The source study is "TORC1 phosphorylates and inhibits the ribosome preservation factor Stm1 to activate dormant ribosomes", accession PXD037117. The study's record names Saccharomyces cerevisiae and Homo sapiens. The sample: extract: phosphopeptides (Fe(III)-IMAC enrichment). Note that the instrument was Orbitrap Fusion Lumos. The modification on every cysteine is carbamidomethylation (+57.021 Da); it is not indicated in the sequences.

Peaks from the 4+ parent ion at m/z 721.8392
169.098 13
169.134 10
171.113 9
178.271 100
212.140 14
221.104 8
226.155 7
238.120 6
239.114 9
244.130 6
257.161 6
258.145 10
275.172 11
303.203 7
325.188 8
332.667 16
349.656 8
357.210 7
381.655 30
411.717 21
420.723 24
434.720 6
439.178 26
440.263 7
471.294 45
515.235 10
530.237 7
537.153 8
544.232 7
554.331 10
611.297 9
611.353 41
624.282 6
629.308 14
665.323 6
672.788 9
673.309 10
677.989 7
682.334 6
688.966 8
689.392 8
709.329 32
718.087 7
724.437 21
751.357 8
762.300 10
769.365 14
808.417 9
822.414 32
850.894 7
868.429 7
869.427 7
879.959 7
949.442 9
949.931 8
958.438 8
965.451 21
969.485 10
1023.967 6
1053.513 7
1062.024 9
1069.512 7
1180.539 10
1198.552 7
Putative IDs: not identified